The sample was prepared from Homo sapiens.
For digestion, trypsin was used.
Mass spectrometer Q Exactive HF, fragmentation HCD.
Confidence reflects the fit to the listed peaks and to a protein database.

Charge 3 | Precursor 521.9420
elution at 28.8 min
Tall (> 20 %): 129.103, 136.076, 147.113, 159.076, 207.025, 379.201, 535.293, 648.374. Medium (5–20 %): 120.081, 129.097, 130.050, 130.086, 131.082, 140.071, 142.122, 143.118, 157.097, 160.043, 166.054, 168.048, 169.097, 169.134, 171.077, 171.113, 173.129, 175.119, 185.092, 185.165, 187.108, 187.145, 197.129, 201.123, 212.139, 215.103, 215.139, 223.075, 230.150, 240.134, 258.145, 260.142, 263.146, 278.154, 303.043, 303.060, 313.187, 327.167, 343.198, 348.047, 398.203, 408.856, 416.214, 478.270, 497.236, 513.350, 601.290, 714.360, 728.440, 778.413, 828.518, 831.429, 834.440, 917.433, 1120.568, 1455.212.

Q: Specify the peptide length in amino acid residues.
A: It has 16 residues.

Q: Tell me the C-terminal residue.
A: That is lysine (K).

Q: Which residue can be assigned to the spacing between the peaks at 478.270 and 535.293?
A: Gap 57.023: glycine (G), residue mass 57.021.

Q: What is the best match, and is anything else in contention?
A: VDTKAAGSGELGVTMK - 99%

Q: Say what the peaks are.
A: y1-H2O+ (129.103), y1-NH3+ (130.086), y1+ (147.113), a2+ (187.108), b2+ (215.103), b5++ (258.145), y2-H2O+ (260.142), y2+ (278.154), y3+ (379.201), int DTKA (416.214), y4+ (478.270), y5+ (535.293), y6+ (648.374), y8+ (834.440), y12+ (1120.568)

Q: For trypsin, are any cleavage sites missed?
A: After K4; 1 in total.

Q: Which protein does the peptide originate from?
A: Filamin-B (FLNB, O75369), residues 477 to 492.

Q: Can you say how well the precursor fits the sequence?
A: +4.3 ppm, based on a calculated m/z of 521.9397.

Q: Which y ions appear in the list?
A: y1, y2, y3, y4, y5, y6, y8 and y12.